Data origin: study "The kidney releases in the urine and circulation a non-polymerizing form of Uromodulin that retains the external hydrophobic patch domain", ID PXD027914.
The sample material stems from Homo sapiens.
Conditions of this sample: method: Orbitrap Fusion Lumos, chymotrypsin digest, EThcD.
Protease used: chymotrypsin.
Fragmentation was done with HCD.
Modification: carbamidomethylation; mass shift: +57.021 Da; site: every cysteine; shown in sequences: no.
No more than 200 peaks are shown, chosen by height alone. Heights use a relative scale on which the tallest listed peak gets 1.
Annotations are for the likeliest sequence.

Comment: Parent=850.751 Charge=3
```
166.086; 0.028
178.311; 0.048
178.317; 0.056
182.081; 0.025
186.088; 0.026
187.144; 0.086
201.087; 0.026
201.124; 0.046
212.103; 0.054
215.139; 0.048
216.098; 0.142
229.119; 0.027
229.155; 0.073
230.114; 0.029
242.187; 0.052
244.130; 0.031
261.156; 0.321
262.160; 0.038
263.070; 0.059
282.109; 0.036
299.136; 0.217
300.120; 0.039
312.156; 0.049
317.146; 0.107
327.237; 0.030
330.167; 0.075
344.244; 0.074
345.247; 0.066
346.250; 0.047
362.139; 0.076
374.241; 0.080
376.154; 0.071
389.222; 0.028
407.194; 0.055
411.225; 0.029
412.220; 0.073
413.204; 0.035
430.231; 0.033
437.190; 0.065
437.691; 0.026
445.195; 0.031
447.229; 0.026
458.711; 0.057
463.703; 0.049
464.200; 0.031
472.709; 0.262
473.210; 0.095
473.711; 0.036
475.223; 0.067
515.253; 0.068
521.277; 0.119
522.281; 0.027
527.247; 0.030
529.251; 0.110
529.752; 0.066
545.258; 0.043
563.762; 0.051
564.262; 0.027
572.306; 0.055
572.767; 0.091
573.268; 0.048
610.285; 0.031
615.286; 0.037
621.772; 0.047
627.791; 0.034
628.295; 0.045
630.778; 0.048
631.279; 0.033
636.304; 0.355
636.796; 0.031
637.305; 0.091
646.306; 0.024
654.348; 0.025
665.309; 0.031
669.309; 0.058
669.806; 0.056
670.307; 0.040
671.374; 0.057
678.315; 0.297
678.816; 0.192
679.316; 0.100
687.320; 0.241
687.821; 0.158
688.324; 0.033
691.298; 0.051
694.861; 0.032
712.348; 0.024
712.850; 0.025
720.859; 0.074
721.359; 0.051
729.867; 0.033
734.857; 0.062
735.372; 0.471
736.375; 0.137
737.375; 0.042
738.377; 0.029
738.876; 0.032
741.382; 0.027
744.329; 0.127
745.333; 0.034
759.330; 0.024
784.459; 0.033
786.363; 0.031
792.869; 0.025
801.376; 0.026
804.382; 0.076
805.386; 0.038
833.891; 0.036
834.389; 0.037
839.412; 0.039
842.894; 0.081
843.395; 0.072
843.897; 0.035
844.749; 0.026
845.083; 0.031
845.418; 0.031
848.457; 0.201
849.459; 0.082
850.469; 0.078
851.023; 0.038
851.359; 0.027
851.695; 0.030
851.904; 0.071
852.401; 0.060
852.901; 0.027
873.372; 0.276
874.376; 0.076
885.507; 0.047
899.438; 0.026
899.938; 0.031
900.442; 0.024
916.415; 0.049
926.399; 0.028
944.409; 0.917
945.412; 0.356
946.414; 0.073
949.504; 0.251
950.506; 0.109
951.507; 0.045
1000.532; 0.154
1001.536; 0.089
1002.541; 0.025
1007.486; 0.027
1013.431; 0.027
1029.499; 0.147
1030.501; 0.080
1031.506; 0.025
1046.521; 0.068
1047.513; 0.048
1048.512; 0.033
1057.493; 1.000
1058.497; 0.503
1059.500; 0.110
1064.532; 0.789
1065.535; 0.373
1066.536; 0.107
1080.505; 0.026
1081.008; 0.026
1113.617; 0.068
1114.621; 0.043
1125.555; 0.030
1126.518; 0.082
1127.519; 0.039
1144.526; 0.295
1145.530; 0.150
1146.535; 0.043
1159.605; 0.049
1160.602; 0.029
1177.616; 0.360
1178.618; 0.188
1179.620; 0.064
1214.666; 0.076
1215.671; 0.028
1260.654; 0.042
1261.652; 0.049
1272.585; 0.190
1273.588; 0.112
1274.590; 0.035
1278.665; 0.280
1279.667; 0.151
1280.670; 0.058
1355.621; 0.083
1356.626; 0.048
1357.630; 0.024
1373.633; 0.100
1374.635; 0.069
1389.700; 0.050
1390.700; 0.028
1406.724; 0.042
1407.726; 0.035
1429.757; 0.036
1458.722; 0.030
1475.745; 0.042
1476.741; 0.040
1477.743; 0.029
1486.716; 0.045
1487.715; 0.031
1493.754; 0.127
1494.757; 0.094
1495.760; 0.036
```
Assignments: y2 261.156, y3 374.241, y4 521.277, y5 636.304, y6 735.372, y7 848.457, y8 949.504, y9 1064.532, y10 1177.616, y11 1278.665, y12 1406.724, y13 1493.754, b2 186.088, b6 615.286, b7 744.329, b8 873.372, b8++ 437.190, b9 944.409, b9++ 472.709, b10 1057.493, b10++ 529.251, b11 1144.526, b11++ 572.767, b12 1272.585, b12++ 636.796, b13 1373.633, b13++ 687.320, b14 1486.716, b15++ 801.376, y2-NH3 244.130, y5-CH4SO 572.306, y6-CH4SO 671.374, y7-CH4SO 784.459, y8-CH4SO 885.507, y9-CH4SO 1000.532, y9-H2O 1046.521, y10-CH4SO 1113.617, y10-H2O 1159.605, y11-CH4SO 1214.666, y11-H2O 1260.654, y12-NH3 1389.700, y12-H2O++ 694.861, y13-CH4SO 1429.757, y13-H2O 1475.745, b9-H2O 926.399, b9-H2O++ 463.703, b11-H2O 1126.518, b11-H2O++ 563.762, b12-H2O++ 627.791, b13-H2O 1355.621, b13-H2O++ 678.315, b14-H2O++ 734.857, b15-NH3++ 792.869, b16-H2O++ 842.894, b17-H2O++ 899.438, a9 916.415, a10 1029.499, a14 1458.722, parent-H2O+++ 844.749, int(TI-CO) 187.144, int(AE) 201.087, int(IS) 201.124, int(QT-H2O) 212.103, int(TI) 215.139, int(QS) 216.098, int(ID) 229.119, int(QT) 230.114, int(IK) 242.187, int(DM[+15.9949]) 263.070, int(SQT-H2O) 299.136, int(TID-H2O) 312.156, int(SQT) 317.146, int(TID) 330.167, int(VDM[+15.9949]) 362.139, int(DM[+15.9949]I) 376.154, int(M[+15.9949]IK) 389.222, int(ISQT) 430.231, int(IVDM[+15.9949]) 475.223, y2 M+1 262.160, b8++ M+1 437.691, b9-H2O++ M+1 464.200, b9++ M+1 473.210, b9++ M+2 473.711, y4 M+1 522.281, b10++ M+1 529.752, b11-H2O++ M+1 564.262, b11++ M+1 573.268, b12-H2O++ M+1 628.295, y5 M+1 637.305, b13-H2O++ M+1 678.816, b13-H2O++ M+2 679.316, b13++ M+1 687.821, b13++ M+2 688.324, y6 M+1 736.375, y6 M+2 737.375, y6 M+3 738.377, b7 M+1 745.333, b16-H2O++ M+1 843.395, b16-H2O++ M+2 843.897, parent-H2O+++ M+1 845.083, parent-H2O+++ M+2 845.418, y7 M+1 849.459, y7 M+2 850.469, b8 M+1 874.376, b17-H2O++ M+1 899.938, b17-H2O++ M+2 900.442, b9 M+1 945.412, b9 M+2 946.414, y8 M+1 950.506, y8 M+2 951.507, y9-CH4SO M+1 1001.536, y9-CH4SO M+2 1002.541, a10 M+1 1030.501, a10 M+2 1031.506, b10 M+1 1058.497, b10 M+2 1059.500, y9 M+1 1065.535, y9 M+2 1066.536, y10-CH4SO M+1 1114.621, b11-H2O M+1 1127.519, b11 M+1 1145.530, b11 M+2 1146.535, y10-H2O M+1 1160.602, y10 M+1 1178.618, y10 M+2 1179.620, y11-CH4SO M+1 1215.671, y11-H2O M+1 1261.652, b12 M+1 1273.588, b12 M+2 1274.590, y11 M+1 1279.667, y11 M+2 1280.670, b13-H2O M+1 1356.626, b13-H2O M+2 1357.630, b13 M+1 1374.635, y12-NH3 M+1 1390.700, y12 M+1 1407.726, y13-H2O M+1 1476.741, y13-H2O M+2 1477.743, b14 M+1 1487.715, y13 M+1 1494.757, y13 M+2 1495.760
Peptide matches:
1. GQSRDAEEAISQTIDTIVDM[+15.9949]IKN, 0.99
Modified residues: oxidation on M20
Formula: C104H176N30O42S
Theoretical neutral mass: 2549.2279 Da
Matched intensity: 86%
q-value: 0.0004
Source protein: Collagen alpha-1(VI) chain (COL6A1, P12109)
Residues: 219-241
Taxon: Homo sapiens
Observed mass: 2549.231 Da
Stretches of unproven order: G1-Q2, S3-A6, K22-N23